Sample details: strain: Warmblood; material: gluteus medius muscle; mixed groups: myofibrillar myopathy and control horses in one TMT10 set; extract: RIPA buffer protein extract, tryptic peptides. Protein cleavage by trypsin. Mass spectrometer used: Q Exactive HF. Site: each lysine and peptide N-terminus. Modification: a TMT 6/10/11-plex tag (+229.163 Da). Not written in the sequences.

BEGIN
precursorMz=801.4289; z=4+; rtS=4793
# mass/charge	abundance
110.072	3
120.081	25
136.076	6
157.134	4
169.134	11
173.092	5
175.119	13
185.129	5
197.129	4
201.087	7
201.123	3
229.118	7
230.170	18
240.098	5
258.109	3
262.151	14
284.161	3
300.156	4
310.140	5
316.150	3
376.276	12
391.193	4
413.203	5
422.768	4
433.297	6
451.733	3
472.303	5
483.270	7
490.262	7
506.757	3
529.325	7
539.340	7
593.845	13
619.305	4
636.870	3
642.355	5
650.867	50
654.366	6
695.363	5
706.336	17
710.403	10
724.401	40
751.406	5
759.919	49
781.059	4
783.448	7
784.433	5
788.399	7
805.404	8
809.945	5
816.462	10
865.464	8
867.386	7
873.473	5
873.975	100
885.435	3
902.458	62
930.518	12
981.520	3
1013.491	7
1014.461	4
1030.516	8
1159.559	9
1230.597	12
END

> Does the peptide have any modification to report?
No, none to report.

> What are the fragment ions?
imm F = 120.081, int. AI-CO = 157.134, int. PV-CO = 169.134, int. AE-CO = 173.092, y1 = 175.119, int. AI = 185.129, int. PV = 197.129, int. AE = 201.087, int. EV-CO = 201.123, int. EV = 229.118, tag ion = 230.170, int. EQ-H2O = 240.098, int. EQ = 258.109, y2 = 262.151, int. PVS = 284.161, int. AID = 300.156, int. VSE = 316.150, y3 = 391.193, int. PVSE = 413.203, b3(2+) = 422.768, y8(2+) = 451.733, b4(2+) = 472.303, y4 = 490.262, y9-H2O(2+) = 506.757, b5(2+) = 529.325, b6(2+) = 593.845, y5 = 619.305, b7-NH3(2+) = 642.355, b7(2+) = 650.867, y6 = 706.336, b8(2+) = 724.401, b9-NH3(2+) = 751.406, b9(2+) = 759.919, y7 = 805.404, b10(2+) = 816.462, b11-NH3(2+) = 865.464, b11(2+) = 873.975, y8-NH3 = 885.435, y8 = 902.458, b12(2+) = 930.518, y9-NH3 = 1013.491, y9 = 1030.516, y10 = 1159.559, y11 = 1230.597

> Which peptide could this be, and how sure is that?
1. QKEVNENFAIDLIAEQPVSEVESR, almost certain

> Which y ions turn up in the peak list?
y1, y2, y3, y4, y5, y6, y7, y8, y9, y10 and y11.

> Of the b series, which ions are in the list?
b3, b4, b5, b6, b7, b8, b9, b10, b11 and b12.

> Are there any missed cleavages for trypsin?
1 left uncut: after K2.